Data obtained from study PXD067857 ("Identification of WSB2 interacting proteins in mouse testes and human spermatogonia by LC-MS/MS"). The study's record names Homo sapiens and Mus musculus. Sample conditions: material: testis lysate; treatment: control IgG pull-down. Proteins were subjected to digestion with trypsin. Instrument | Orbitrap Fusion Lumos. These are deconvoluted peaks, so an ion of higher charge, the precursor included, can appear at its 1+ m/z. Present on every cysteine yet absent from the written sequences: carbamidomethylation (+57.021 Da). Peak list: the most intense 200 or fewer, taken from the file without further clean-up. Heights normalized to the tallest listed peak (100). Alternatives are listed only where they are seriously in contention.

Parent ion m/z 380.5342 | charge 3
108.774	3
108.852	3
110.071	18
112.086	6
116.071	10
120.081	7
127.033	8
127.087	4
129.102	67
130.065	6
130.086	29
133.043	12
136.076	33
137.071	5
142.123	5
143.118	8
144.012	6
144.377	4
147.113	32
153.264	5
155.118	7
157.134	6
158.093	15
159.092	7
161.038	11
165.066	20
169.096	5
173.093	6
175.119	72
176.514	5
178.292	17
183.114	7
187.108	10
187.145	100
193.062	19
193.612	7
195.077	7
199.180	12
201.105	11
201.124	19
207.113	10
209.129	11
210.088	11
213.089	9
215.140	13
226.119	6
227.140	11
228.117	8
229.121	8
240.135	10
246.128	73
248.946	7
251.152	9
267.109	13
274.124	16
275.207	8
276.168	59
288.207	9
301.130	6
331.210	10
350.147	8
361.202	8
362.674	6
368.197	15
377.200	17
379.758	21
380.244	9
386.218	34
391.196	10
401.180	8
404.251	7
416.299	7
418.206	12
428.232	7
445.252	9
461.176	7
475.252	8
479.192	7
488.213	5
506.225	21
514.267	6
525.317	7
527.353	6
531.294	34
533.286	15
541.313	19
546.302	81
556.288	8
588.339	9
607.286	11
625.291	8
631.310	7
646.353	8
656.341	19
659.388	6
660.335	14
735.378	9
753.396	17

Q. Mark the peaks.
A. 175.119 y1 | 276.168 y2 | 607.286 y5 | 201.124 b2 | 368.197 b7(2+) | 158.093 y1-NH3 | 183.114 b2-H2O | 112.086 R-NH3 immonium | 120.081 F immonium

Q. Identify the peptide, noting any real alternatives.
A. LSFGKMAETR
P(correct): 0.95

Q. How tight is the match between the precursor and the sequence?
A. Error in ppm: +0.3 (calculated m/z 380.5341).

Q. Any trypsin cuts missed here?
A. Yes, 1: after K5.

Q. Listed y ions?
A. y1, y2 and y5.